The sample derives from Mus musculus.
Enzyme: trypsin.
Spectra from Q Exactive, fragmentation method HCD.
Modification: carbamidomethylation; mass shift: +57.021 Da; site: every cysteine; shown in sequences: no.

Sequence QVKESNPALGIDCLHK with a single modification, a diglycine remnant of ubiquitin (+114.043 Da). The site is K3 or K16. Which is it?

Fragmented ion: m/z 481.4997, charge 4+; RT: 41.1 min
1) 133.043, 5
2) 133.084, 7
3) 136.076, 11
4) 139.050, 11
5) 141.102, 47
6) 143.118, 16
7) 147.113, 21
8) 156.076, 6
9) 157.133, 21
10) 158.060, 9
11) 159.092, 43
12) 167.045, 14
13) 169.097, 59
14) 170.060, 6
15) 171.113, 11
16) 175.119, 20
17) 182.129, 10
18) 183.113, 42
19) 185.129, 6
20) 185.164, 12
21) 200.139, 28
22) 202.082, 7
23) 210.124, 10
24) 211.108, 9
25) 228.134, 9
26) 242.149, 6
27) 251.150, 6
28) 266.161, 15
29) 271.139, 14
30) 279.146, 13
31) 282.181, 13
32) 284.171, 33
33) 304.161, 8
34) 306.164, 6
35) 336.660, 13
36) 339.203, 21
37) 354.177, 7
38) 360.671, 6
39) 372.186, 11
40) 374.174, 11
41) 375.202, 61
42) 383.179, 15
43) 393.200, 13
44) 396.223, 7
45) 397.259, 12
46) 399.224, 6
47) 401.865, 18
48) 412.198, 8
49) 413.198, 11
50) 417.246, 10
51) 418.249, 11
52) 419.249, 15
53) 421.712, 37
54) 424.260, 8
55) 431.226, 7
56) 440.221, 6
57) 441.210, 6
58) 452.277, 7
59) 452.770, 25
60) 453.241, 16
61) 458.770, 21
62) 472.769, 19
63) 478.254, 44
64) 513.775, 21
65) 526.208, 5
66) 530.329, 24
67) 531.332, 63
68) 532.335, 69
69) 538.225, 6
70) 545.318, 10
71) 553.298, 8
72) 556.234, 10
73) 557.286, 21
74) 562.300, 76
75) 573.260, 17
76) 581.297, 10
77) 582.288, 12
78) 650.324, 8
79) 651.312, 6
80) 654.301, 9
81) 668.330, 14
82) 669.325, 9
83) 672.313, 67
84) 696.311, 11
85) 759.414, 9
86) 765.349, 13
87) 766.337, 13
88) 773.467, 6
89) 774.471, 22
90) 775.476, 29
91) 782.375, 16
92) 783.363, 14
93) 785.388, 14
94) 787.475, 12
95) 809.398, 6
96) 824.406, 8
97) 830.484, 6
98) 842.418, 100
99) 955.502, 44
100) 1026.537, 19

The modification is placed on K3, which gives QVK(+114.04)ESNPALGIDCLHK. Ion evidence (y10 2+ at 562.300, y5 at 672.313 and y7 at 842.418) fits K3, not K16.

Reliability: confident
Fragment ions:
m/z 133.043: immonium C(cam)
m/z 141.102: internal PA-CO
m/z 143.118: internal LG-CO
m/z 147.113: y1
m/z 157.133: internal AL-CO
m/z 169.097: internal PA
m/z 171.113: internal LG
m/z 185.129: internal AL
m/z 200.139: a2
m/z 202.082: internal SN
m/z 210.124: b2-H2O
m/z 211.108: b2-NH3
m/z 228.134: b2
m/z 242.149: internal ALG
m/z 251.150: internal LH
m/z 266.161: y2-H2O
m/z 279.146: y4 2+
m/z 282.181: internal PAL
m/z 284.171: y2
m/z 336.660: y5 2+
m/z 339.203: internal PALG
m/z 354.177: internal K(+114.04)E-H2O
m/z 372.186: internal K(+114.04)E
m/z 375.202: y10 3+
m/z 393.200: y6 2+
m/z 396.223: internal NPAL
m/z 397.259: y3
m/z 399.224: internal LGID
m/z 413.198: y7-NH3 2+
m/z 421.712: y7 2+
m/z 440.221: b7-H2O 2+
m/z 453.241: b3-NH3
m/z 478.254: y8 2+
m/z 513.775: y9 2+
m/z 526.208: internal DCLH
m/z 553.298: y10-H2O 2+
m/z 557.286: y4
m/z 562.300: y10 2+
m/z 573.260: internal K(+114.04)ESN
m/z 582.288: b4-NH3
m/z 654.301: y5-H2O
m/z 668.330: b5-H2O
m/z 669.325: b5-NH3
m/z 672.313: y5
m/z 782.375: b6-H2O
m/z 783.363: b6-NH3
m/z 824.406: y7-H2O
m/z 842.418: y7
m/z 955.502: y8
m/z 1026.537: y9